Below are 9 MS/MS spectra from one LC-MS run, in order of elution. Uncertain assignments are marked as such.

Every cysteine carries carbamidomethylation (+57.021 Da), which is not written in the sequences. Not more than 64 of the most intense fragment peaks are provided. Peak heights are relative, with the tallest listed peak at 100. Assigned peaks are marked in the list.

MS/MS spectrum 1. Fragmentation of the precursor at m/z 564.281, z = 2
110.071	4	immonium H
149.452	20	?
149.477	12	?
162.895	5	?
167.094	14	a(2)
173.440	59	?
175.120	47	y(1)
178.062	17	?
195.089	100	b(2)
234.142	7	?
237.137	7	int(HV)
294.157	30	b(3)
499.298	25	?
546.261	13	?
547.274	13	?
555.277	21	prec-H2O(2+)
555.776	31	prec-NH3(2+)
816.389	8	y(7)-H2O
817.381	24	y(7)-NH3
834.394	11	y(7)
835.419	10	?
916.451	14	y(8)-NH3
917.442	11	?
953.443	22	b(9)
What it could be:
1. GHVTSAERDR (90%)
Protein's organism: Fusobacterium nucleatum

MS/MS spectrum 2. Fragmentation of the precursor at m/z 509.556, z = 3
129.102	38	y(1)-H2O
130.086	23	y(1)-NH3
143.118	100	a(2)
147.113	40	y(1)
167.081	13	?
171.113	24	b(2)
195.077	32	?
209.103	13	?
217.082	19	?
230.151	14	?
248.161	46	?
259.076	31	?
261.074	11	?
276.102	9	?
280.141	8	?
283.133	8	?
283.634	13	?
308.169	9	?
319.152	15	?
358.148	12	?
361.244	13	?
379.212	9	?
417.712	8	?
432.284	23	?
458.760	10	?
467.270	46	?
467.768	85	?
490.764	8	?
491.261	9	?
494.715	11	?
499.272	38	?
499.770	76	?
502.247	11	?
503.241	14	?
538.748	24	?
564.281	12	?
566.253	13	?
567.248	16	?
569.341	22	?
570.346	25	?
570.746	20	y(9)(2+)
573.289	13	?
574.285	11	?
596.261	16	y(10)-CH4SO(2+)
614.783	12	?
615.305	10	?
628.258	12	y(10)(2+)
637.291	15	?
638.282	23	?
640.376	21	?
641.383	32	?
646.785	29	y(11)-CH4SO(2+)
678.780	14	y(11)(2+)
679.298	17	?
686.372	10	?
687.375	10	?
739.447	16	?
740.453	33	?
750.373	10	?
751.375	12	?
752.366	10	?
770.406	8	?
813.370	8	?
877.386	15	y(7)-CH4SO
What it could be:
1. GLTDAQM(ox)DDRM(ox)NK (90%)
Protein's organism: Fusobacterium nucleatum

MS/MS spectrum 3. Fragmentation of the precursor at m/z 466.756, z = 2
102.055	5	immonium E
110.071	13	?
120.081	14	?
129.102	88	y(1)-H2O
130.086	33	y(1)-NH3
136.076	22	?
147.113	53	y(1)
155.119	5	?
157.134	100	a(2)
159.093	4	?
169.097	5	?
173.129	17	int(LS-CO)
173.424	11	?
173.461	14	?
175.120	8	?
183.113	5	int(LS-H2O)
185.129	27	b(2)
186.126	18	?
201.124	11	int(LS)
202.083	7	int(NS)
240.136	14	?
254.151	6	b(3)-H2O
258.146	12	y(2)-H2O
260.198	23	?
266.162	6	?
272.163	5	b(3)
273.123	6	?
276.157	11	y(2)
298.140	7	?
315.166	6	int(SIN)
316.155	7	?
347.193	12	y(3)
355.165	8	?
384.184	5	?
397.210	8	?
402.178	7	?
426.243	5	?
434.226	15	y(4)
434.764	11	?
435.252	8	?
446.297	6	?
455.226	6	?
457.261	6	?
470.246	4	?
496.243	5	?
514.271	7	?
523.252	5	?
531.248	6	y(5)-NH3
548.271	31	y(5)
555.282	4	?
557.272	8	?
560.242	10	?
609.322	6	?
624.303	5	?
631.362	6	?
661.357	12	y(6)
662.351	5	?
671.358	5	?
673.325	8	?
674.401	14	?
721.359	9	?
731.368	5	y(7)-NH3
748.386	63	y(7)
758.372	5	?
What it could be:
1. ALSINSAEK (99%)
Protein's organism: Fusobacterium nucleatum

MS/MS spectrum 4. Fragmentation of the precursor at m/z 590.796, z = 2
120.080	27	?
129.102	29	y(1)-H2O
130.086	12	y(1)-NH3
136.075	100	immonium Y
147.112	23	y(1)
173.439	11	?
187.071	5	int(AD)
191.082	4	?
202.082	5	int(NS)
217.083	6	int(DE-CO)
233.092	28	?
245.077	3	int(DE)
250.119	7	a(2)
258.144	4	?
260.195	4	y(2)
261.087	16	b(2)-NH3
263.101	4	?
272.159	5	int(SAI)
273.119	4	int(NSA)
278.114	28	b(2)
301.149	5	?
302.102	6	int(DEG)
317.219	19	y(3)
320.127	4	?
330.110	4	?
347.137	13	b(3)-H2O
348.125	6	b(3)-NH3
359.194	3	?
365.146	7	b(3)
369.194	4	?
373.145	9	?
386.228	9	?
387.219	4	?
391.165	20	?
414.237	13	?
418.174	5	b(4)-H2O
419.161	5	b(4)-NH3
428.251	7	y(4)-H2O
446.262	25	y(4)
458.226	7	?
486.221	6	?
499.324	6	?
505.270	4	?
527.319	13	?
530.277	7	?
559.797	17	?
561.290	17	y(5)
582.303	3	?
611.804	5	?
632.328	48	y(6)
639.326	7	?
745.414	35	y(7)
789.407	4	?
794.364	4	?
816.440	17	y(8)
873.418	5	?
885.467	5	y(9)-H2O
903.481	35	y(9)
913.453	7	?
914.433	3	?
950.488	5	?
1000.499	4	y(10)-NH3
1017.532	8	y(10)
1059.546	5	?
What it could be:
1. YNSAIADEGLK (99%)

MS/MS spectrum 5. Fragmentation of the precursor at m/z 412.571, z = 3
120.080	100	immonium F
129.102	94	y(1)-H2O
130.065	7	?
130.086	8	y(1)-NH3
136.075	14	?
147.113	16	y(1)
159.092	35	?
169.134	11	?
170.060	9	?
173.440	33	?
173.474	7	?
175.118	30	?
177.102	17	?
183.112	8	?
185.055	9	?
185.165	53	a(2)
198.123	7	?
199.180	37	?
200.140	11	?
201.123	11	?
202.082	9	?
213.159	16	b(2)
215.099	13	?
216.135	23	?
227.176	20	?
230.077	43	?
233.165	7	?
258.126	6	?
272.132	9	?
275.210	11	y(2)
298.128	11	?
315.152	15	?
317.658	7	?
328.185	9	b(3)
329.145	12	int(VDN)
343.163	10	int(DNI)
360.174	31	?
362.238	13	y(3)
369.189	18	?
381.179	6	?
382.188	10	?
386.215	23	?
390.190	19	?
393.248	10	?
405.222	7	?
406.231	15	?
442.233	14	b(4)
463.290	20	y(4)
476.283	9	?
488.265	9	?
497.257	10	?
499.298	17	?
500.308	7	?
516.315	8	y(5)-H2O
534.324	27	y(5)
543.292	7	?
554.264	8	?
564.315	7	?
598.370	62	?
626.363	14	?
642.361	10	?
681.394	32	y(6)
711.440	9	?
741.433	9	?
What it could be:
1. LVDNIFATSKK (99%)
Protein's organism: Fusobacterium nucleatum

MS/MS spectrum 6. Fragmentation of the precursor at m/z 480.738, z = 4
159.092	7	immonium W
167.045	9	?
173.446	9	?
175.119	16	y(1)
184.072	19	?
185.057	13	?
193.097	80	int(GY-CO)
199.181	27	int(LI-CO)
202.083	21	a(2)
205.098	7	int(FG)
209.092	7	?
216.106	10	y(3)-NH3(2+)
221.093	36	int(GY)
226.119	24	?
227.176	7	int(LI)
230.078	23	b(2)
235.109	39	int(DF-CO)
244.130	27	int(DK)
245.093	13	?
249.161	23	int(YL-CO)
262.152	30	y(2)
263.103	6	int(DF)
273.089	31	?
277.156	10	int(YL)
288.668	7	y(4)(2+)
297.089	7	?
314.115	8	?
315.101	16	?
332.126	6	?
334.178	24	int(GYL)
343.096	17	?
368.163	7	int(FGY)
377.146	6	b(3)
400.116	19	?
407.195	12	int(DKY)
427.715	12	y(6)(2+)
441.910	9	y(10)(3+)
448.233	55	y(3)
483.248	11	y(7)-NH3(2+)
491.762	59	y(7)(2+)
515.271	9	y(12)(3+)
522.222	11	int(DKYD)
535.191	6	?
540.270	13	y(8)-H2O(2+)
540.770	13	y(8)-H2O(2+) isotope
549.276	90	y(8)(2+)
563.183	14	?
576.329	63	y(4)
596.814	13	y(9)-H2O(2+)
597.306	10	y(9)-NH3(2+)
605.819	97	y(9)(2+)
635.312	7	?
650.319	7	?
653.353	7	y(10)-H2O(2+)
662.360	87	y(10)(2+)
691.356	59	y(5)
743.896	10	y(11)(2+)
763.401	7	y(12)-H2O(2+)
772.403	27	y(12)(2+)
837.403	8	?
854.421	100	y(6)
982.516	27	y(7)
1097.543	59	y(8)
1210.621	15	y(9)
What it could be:
1. NDFGYLIDKYDKWSR (50%)
2. NDFGYIIDKYDKWSR (50%)

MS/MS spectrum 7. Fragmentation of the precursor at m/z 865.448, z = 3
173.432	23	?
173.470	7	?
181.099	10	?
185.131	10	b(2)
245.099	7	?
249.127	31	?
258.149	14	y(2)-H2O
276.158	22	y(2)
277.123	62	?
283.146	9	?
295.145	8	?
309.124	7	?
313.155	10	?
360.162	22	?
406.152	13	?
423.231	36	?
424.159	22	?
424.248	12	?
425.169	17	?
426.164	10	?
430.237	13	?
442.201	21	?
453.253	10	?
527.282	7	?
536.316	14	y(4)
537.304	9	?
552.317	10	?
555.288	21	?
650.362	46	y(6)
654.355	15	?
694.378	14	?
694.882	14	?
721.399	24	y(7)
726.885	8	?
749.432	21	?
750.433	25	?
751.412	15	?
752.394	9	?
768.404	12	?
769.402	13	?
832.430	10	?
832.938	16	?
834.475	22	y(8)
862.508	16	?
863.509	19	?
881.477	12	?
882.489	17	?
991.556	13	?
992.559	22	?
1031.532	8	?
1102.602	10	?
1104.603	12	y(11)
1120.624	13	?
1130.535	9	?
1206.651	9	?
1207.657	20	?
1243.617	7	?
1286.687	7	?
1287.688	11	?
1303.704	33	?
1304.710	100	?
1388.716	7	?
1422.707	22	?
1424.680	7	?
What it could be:
1. AITPGQGIVFYNNDGNVIAGGFIEK (90%)
Protein's organism: Fusobacterium nucleatum
Likely interfering peptide: FEM(ox)PSQELVNIFEK (2+, m/z 863.92): b(2) 277.123, y(3) 423.231, b(3) 424.159, y(6) 749.432, y(7) 862.508, y(8) 991.556, y(10) 1206.651, y(11) 1303.704

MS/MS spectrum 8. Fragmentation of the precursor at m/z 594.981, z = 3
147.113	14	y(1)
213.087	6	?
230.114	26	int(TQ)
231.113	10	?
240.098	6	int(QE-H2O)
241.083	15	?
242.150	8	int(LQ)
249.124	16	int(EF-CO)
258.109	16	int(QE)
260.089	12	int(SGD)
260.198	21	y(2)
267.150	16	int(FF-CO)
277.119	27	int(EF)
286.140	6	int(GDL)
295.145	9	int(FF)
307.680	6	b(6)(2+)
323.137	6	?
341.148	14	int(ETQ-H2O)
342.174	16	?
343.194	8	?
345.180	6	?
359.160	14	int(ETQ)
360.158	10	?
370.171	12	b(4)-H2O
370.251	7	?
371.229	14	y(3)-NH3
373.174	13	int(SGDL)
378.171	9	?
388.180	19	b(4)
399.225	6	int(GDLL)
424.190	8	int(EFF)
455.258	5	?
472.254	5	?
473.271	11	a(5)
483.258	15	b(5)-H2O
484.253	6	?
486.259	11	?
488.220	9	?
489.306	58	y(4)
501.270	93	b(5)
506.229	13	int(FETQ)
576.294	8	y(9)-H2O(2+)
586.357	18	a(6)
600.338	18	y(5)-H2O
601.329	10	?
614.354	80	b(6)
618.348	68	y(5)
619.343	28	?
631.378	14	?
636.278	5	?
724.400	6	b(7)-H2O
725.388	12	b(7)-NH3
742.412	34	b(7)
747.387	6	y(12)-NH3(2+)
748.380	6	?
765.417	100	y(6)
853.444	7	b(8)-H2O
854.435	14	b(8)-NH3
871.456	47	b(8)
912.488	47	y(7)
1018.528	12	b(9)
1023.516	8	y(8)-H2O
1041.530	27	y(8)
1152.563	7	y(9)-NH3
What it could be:
1. KSGDLLQEFFETQIK (99%)
Protein's organism: Fusobacterium nucleatum

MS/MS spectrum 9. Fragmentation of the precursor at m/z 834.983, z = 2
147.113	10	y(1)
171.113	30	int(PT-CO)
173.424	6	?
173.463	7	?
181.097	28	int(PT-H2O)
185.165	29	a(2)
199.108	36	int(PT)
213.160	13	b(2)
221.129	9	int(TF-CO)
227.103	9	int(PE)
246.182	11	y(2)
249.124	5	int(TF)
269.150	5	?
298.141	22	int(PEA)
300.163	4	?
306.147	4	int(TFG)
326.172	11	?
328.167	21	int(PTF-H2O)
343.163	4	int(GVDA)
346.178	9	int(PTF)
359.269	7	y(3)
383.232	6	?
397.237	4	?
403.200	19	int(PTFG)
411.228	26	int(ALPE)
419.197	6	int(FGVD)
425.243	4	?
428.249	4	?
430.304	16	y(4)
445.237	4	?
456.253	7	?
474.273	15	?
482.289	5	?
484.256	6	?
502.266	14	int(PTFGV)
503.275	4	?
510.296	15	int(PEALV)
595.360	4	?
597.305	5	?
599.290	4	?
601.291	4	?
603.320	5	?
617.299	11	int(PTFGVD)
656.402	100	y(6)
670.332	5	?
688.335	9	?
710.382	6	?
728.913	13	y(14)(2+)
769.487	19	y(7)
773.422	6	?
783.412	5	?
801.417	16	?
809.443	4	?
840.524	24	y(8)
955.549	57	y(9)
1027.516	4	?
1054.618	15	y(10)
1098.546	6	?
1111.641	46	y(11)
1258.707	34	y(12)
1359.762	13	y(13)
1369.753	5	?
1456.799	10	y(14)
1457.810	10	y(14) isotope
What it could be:
1. VLPTFGVDALPEALVK (99%)
Protein's organism: Fusobacterium nucleatum

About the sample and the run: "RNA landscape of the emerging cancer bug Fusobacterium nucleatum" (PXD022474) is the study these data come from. Sample: Fusobacterium nucleatum subsp. nucleatum ATCC 23726. The digesting enzyme was trypsin. Spectra were acquired by HCD fragmentation; the instrument was Orbitrap Fusion.